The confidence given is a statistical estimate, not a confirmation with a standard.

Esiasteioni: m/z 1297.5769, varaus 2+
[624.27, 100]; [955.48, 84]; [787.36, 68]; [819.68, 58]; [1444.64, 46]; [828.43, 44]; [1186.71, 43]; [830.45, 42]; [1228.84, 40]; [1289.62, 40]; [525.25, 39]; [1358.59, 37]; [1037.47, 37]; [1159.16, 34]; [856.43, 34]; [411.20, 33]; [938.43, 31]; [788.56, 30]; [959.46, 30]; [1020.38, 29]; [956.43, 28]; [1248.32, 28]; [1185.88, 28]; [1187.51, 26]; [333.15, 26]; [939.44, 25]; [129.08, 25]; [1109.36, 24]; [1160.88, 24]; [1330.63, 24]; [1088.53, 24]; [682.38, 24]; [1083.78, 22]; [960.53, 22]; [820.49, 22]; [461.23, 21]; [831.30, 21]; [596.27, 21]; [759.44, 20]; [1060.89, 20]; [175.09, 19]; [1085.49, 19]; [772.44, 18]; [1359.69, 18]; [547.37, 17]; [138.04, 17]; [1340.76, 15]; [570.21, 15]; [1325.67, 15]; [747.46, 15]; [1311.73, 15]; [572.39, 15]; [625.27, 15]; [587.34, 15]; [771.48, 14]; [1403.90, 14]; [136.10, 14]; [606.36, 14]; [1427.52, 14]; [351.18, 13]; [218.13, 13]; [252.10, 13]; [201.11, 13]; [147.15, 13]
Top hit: SWHNVYC[Trioxidation]VINNQEMGFYKDAK
Probability correct: 0.90
Mods: trioxidation on C7 | Chemical formula: C114H164N30O36S2 | Intensity explained: 43% | Backbone bonds with an ion: 15 of 20 | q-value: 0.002 | Protein match: Spectrin beta chain, non-erythrocytic 1 (Sptbn1, Q62261) | Taxon: Mus musculus | Measured neutral mass: 2593.139 Da
Matched peaks: b5 or y5 = 624.27, b6 = 787.36, y12 = 1444.64, y7 = 828.43, b4 = 525.25, b8 = 1037.47, b3 = 411.20, b7 = 938.43, b6 13C = 788.56, y8 = 959.46, b8-NH3 = 1020.38, y3 = 333.15, y1-H2O = 129.08, y11 = 1330.63, y9 = 1088.53, y8 13C = 960.53, y4 = 461.23, a5 = 596.27, a6 = 759.44, y6 = 771.48, Imm-Y = 136.10, y5-H2O or b5-H2O = 606.36, y2 = 218.13, y2-NH3 = 201.11, y1 = 147.15

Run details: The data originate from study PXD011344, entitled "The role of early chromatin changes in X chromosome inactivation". This one is from Mus musculus. Sample conditions: strain: TX1072 female embryonic stem cell line or derived clone; material: embryonic stem cell nuclear extract; extract: anti-FLAG immunoprecipitation, on-bead digest. The digesting enzyme was trypsin. Tandem mass spectra were obtained on Orbitrap Fusion by means of HCD fragmentation. The fragment scans are low resolution (about ±0.5 m/z).